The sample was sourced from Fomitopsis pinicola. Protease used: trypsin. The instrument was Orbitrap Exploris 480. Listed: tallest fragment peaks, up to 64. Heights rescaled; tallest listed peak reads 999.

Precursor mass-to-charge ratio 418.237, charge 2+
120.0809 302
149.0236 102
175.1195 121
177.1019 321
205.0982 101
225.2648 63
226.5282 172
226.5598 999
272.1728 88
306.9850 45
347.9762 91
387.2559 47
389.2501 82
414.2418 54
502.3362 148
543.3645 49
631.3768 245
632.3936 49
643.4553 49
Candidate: GFELTLR (98%)
Modifications: none; Molecular formula: C38H62N10O11; Calculated mass: 834.4600 Da; Intensity explained: 42%; Bonds covered: 4 of 6; Measured neutral mass: 834.459 Da; Order taken from the database: G1-F2, T5-L6
Peak assignments: 175.12 [y1], 389.25 [y3], 502.34 [y4], 631.38 [y5], 205.10 [b2], 177.10 [a2], 120.08 [immonium F]